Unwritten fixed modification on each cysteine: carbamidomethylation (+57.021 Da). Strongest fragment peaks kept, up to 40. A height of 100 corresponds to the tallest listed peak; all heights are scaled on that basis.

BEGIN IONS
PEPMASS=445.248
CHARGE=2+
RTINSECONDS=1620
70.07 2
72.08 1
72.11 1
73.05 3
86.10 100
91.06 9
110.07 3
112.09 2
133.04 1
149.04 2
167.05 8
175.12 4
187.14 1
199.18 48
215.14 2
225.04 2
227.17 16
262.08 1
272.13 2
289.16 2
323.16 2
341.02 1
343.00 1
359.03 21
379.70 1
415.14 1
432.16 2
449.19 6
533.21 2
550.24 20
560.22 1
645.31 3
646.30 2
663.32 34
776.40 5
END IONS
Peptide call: LLLTCNR 0.99
Explained intensity: 82%
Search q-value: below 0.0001
Protein match: Putative HIT-like protein (NITMOv2_0845, A0A0K2G8L1)
Residues the ladder does not order: none
Assigned peaks:
imm. L/I	86.10
a2	199.18
y5	663.32
y4	550.24
b2	227.17
y3	449.19
y6	776.40
y1	175.12
y5-18	645.31
y5-17	646.30
y2-17	272.13
y3-17	432.16
y2	289.16
internal LT	215.14
imm. R-17	112.09
y5-18^2	323.16
y4-17	533.21
imm. C(cam)	133.04
y6-18^2	379.70
internal TC	262.08
internal LT-28	187.14

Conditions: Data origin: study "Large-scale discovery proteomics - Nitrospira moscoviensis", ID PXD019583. Sampled organism(s): Nitrospira moscoviensis. Sample details: run type: fraction series; strain: M-1; genome: NZ_CP011801.1; material: cells; medium: NOB mineral salts medium with nitrite; setting: membrane bioreactor, steady state; extract: soluble protein fraction, high pH reversed-phase fractionated; fraction: high pH fraction 6. Digestion: trypsin. Acquired on Q Exactive.